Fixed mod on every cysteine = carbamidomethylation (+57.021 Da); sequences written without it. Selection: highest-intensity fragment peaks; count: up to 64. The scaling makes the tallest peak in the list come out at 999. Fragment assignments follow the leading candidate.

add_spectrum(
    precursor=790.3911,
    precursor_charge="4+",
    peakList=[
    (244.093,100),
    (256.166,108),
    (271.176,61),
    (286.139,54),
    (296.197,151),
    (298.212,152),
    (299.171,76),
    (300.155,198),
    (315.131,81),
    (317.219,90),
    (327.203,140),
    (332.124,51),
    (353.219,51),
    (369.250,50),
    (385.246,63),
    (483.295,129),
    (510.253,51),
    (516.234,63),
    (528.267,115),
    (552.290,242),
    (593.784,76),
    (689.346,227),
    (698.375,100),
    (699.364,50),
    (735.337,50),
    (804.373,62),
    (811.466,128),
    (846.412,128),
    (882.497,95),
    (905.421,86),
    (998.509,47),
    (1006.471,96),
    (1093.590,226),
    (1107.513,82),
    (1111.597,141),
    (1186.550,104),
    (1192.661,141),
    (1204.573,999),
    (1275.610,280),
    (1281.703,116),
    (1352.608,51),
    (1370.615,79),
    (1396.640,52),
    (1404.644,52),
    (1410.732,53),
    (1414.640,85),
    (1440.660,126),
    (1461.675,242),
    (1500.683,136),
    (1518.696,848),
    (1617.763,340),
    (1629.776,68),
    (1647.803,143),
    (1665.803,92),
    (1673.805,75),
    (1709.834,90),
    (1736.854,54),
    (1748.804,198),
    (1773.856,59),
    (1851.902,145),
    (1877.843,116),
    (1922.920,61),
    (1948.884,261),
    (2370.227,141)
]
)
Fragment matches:
* 552.290 = y5
* 689.346 = y6 +H
* 804.373 = y7 +D
* 905.421 = y8 +T
* 1006.471 = y9 +T
* 1107.513 = y10 +T
* 1204.573 = y11 +P
* 1275.610 = y12 +A
* 1404.644 = y13 +E
* 1461.675 = y14 +G
* 1518.696 = y15 +G
* 1617.763 = y16 +V
* 1748.804 = y17 +M
* 1877.843 = y18 +E
* 1948.884 = y19 +A
* 300.155 = b3 +LAD
* 528.267 = b5 +ID
* 698.375 = b7 +LG
* 811.466 = b8 +L
* 882.497 = b9 +A
* 1111.597 = b11 +QT
* 1281.703 = b13 +VA
* 1410.732 = b14 +E
* 1186.550 = y11-H2O
* 593.784 = y11-H2O++
* 1500.683 = y15-H2O
* 510.253 = b5-H2O
* 1093.590 = b11-H2O
* 1192.661 = b12-H2O
* 244.093 = int GGE
* 286.139 = int DLG
* 315.131 = int GGEA
* 516.234 = int PTTTD
Matches: {"LADIDLGLAQTVAEMVGGEAPTTTDHPNHGK": 0.99}
Mods: none
Formula: C134H216N38O48S
Calculated monoisotopic mass: 3157.5350 Da
Precursor error: +0.1 ppm
Bond coverage: 21 of 30
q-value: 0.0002
Protein: Catalase (SMACR_04557, A0A8S8ZIV8)
Residues: 535-565
Observed mass: 3157.535 Da

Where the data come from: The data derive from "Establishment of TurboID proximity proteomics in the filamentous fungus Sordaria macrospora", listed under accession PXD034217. The biological material was derived from Sordaria macrospora. Experimental condition: material: mycelium; medium: Sordaria Westergaard's medium with 50 nM biotin and 40 mg/L arginine; time: 4 days growth; treatment: biotin boost 10 µM, 30 min; extract: biotin affinity purification (Strep-Tactin). Digested with trypsin. The peptides were measured on Q Exactive HF. The peak lists were processed by MaxQuant, which moves fragments of known charge to their 1+ m/z.